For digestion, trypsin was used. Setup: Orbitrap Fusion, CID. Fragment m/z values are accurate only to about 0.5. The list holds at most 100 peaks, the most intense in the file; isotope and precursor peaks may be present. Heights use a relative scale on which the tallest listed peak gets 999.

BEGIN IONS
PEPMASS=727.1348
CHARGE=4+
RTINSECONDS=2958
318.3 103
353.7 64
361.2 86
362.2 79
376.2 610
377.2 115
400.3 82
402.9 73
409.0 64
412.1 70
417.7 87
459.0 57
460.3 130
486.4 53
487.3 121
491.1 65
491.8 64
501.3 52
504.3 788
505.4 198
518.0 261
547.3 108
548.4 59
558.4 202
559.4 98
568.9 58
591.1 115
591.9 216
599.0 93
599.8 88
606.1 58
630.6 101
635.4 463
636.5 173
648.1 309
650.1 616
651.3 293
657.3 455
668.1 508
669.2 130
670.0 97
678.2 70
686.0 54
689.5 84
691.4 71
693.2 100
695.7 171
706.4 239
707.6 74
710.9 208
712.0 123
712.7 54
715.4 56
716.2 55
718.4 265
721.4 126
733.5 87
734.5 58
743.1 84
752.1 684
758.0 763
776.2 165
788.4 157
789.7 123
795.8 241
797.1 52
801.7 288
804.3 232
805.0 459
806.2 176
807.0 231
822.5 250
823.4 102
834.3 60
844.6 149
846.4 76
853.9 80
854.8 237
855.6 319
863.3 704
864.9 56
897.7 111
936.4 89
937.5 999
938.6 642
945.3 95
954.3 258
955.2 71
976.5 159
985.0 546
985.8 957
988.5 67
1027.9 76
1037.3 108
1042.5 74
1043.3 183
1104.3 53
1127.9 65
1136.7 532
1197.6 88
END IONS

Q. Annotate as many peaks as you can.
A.
| m/z | ion |
|---|---|
| 937.5 | b7 |
| 504.3 | y2 |
| 863.3 | b14++ |
| 938.6 | b7 isotope |
| 376.2 | y1 |
| 985.0 | y15++ |
| 635.4 | y3 |
| 648.1 | y9++ |
| 822.5 | b6 |
| 706.4 | y4 |
| 558.4 | b4 |
| 505.4 | y2 isotope |
| 636.5 | y3 isotope |
| 776.2 | y11++ |
| 721.4 | b5 |
| 487.3 | y2-NH3 |
| 377.2 | y1 isotope |
| 318.3 | y3++ |
| 823.4 | b6 isotope |
| 559.4 | b4 isotope |
| 1197.6 | b9 |
| 417.7 | y5++ |
| 733.5 | b12-H2O++ |
| 400.3 | b2 |
| 853.9 | b14-H2O++ |
| 707.6 | y4 isotope |
| 1042.5 | y16++ |
| 353.7 | y4++ |
| 486.4 | y2-H2O |
| 501.3 | b3 |

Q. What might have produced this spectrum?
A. (tmt)-AVTGYTDPYTGQQISLFQAMQK(tmt)
Est. probability: 99%

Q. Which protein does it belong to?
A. Epiplakin (EPPK1, P58107), residues 687 to 708.

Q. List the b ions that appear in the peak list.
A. b2, b3, b4, b5, b6, b7, b9 and b14.

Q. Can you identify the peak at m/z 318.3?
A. Peak m/z 318.3 -> y3++: the last 3 residues (MQK), charge 2+.

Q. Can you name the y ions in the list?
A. y1, y2, y3, y4, y5, y9, y11, y15 and y16.